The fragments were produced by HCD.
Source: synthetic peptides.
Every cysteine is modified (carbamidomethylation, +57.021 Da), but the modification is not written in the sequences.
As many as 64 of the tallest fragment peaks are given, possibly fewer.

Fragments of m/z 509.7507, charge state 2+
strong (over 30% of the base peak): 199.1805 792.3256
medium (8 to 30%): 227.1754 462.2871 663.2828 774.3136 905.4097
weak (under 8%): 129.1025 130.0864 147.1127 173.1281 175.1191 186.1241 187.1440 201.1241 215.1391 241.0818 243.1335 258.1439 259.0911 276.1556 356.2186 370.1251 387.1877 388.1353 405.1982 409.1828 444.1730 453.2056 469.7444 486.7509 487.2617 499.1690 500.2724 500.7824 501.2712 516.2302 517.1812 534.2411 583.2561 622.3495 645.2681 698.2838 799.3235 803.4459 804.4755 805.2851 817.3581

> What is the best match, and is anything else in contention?
LLEEEEEK
Est. probability: 99%
Competing matches: none in contention

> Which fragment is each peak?
- y1, 147.1127
- y2, 276.1556
- y3, 405.1982
- y4, 534.2411
- y5, 663.2828
- y6, 792.3256
- y7, 905.4097
- y7++, 453.2056
- b2, 227.1754
- b3, 356.2186
- y1-H2O, 129.1025
- y1-NH3, 130.0864
- y2-H2O, 258.1439
- y3-H2O, 387.1877
- y4-H2O, 516.2302
- y5-H2O, 645.2681
- y6-H2O, 774.3136
- a2, 199.1805
- internal LE-CO, 215.1391
- internal EE-H2O, 241.0818
- internal LE, 243.1335
- internal EE, 259.0911
- internal EEE-H2O, 370.1251
- internal EEE, 388.1353
- internal EEEE, 517.1812

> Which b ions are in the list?
b2 and b3.

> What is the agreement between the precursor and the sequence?
Expected m/z 509.7506; deviation +0.2 ppm.

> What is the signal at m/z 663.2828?
m/z 663.2828 is due to y5, that is, the last 5 residues (EEEEK), charge 1+.

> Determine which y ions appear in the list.
y1, y2, y3, y4, y5, y6 and y7.